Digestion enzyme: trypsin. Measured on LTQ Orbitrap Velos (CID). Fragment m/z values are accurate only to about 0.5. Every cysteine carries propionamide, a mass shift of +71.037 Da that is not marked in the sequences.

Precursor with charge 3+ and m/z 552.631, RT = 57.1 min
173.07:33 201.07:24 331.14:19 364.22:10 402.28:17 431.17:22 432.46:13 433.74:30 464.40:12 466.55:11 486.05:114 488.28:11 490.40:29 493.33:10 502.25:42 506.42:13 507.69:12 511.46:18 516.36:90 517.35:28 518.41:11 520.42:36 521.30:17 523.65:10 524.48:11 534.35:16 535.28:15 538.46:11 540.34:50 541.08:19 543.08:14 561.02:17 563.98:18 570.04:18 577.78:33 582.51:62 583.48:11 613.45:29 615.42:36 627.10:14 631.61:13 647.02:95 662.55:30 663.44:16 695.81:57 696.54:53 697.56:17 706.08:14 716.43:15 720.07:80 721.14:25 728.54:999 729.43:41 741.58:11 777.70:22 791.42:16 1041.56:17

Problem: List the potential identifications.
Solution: SIYEALIHGGIANAAR (confidence 0.99)

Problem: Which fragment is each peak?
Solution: y4 = 431.17; y5 = 502.25; y6 = 615.42; y9^2+ = 433.74; y10^2+ = 490.40; y12^2+ = 582.51; y13^2+ = 647.02; y14^2+ = 728.54; y14^3+ = 486.05; b2 = 201.07; b11^2+ = 577.78; b12^2+ = 613.45; y14-NH3^2+ = 720.07; a2 = 173.07